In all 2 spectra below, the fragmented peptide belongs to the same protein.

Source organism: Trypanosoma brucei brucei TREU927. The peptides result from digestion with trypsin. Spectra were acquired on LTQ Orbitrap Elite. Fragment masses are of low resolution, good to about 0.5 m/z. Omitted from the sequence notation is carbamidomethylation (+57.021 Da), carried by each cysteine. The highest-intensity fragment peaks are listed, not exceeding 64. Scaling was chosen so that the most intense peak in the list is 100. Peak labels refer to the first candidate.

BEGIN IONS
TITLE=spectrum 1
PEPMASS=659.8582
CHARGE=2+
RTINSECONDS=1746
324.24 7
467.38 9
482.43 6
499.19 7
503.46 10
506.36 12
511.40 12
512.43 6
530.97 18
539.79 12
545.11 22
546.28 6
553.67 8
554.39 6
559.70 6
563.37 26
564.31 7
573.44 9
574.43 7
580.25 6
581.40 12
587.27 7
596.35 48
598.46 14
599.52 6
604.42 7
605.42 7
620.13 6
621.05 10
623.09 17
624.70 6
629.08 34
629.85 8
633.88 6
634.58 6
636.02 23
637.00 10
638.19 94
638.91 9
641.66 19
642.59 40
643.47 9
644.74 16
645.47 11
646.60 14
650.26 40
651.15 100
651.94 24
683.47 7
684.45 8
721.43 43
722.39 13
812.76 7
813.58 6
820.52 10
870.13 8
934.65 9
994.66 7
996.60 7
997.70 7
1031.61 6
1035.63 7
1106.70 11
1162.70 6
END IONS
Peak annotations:
506.36	y4
563.37	y5 +G
650.26	y6 +S
721.43	y7 +A
820.52	y8 +V
934.65	y9 +N
1035.63	y10 +T
1106.70	y11 +A
598.46	b6
482.43	b5-NH3
581.40	b6-NH3
651.15	prec-H2O^2+
564.31	y5 M+1
599.52	b6 M+1
722.39	y7 M+1
Leading candidate: LVATNVASGPFSR
Match confidence: near certain, 99%

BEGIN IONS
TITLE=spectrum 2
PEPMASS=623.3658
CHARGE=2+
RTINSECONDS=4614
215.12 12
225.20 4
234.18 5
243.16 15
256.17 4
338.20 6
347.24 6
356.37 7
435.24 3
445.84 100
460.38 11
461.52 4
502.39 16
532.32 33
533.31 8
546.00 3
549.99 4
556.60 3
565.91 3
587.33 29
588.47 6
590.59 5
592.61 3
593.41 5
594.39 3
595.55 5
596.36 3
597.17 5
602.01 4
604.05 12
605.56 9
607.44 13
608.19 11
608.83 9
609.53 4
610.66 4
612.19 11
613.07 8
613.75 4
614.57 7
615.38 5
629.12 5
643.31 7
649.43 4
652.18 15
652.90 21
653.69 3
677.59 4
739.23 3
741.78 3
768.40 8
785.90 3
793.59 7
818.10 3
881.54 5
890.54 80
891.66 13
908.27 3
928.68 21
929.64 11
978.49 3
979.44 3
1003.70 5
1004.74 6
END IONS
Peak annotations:
234.18	y2 +SK
347.24	y3 +L
460.38	y4 +L
607.44	y5 +F
793.59	y6 +W
890.54	y7 +P
445.84	y7^2+
1003.70	y8 +L
502.39	y8^2+
243.16	b2 +EL
356.37	b3 +L
225.20	b2-H2O
338.20	b3-H2O
435.24	b4-H2O
768.40	b6-H2O
881.54	b7-H2O
215.12	a2
461.52	y4 M+1
891.66	y7 M+1
Leading candidate: ELLPWFLLSK
Match confidence: near certain, 99%

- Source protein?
  RNA pseudouridylate synthase protein, putative (Tb09.160.5220, Q38EM9).

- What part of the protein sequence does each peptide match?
  LVATNVASGPFSR (413-425), ELLPWFLLSK (628-637).

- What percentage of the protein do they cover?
  Coverage = 23/1279 residues = 2%.